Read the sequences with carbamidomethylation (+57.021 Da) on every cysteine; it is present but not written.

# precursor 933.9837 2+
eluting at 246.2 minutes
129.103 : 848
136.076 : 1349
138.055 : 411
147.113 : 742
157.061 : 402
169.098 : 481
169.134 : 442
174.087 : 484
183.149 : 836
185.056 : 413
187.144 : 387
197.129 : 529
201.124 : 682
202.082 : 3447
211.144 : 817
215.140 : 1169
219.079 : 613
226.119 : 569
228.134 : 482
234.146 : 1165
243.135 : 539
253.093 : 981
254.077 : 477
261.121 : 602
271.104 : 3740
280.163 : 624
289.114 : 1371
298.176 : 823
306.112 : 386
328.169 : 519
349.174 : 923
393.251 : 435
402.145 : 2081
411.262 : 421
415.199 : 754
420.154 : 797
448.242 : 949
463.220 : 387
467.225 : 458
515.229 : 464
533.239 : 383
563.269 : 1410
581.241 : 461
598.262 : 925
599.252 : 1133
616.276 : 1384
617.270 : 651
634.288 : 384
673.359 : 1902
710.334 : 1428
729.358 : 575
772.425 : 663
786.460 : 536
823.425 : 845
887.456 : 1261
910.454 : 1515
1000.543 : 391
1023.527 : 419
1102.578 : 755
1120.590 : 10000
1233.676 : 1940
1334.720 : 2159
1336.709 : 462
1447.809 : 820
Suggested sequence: NSSMLTLPLSLFDVDSK [near certain]
Mods: none | Molecular formula: C82H135N19O28S | Calculated monoisotopic mass: 1865.9445 Da | Precursor mass error: +4.5 ppm | Backbone bonds with an ion: 15 of 16 | From protein: Ubl carboxyl-terminal hydrolase 18 (USP18, Q9UMW8) | Location: 188-204 | Organism: Homo sapiens | Measured neutral mass: 1865.953 Da | Stretches of unproven order: N1-S2
Matched peaks: 147.113 is y1, 234.146 is y2, 349.174 is y3, 448.242 is y4, 563.269 is y5, 710.334 is y6, 823.425 is y7, 910.454 is y8, 1023.527 is y9, 1120.590 is y10, 1233.676 is y11, 1334.720 is y12, 1447.809 is y13, 202.082 is b2, 289.114 is b3, 420.154 is b4, 533.239 is b5, 634.288 is b6, 129.103 is y1-H2O, 1102.578 is y10-H2O, 185.056 is b2-NH3, 271.104 is b3-H2O, 402.145 is b4-H2O, 515.229 is b5-H2O, 616.276 is b6-H2O, 729.358 is b7-H2O, 174.087 is a2, 261.121 is a3, 183.149 is int. LP-CO, 187.144 is int. LT-CO, 197.129 is int. LT-H2O, 201.124 is int. LS, 211.144 is int. LP, 215.140 is int. LT, 219.079 is int. SM, 298.176 is int. PLS, 306.112 is int. SSM, 411.262 is int. LPLS, 463.220 is int. SLFD, 673.359 is int. PLSLFD

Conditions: Sample source (organism): Homo sapiens. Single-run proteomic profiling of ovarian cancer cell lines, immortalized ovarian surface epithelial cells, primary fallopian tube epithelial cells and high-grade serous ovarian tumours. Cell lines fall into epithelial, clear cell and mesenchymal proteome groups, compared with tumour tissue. Sample details: material: cell line; strain: CAOV3. The digestion used trypsin. Fragmentation method: HCD.